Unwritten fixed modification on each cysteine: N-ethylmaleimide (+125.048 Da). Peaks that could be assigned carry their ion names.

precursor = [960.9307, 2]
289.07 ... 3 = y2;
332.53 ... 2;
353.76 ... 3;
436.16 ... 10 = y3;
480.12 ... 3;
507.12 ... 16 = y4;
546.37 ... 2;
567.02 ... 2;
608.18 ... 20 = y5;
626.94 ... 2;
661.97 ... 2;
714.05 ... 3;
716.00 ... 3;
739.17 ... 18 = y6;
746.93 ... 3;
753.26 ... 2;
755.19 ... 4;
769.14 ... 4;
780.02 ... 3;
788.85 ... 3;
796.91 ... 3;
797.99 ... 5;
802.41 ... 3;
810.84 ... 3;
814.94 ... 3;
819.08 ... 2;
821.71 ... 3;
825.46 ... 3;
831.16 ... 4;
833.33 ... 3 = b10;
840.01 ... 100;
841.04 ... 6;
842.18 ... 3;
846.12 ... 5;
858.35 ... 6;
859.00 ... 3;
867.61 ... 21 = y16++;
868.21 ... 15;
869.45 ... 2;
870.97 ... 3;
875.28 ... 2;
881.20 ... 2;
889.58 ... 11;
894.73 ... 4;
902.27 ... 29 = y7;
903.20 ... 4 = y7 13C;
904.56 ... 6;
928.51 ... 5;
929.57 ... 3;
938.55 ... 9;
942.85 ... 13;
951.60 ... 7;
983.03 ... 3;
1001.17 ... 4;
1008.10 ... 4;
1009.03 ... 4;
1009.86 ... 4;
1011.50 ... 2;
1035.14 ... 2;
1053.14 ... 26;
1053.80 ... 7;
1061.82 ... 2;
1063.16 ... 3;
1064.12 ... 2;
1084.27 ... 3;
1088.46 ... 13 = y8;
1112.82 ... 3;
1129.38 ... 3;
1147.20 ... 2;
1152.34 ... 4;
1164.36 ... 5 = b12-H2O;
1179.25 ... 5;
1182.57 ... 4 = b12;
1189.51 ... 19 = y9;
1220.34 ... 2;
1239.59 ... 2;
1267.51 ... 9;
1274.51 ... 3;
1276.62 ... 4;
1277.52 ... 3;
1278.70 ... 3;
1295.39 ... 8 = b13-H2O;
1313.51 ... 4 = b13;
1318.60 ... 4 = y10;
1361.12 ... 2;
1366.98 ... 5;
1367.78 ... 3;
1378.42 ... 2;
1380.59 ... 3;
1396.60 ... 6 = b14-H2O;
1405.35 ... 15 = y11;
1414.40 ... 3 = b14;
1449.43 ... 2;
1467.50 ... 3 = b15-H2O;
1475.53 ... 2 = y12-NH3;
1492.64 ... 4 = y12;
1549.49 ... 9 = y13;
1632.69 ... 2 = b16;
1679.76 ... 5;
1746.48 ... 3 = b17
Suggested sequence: SVGGAGSSETWYMTAFNR, 99%
Modifications: none
Elemental formula: C83H121N23O28S
Mass error: -0.2 ppm
Measured neutral mass: 1919.847 Da
Residues the ladder does not order: S1-V2, G3-A5

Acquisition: Protease: trypsin. Spectra were recorded on Orbitrap Fusion Lumos using CID fragmentation. Fragment m/z values are accurate only to about 0.5.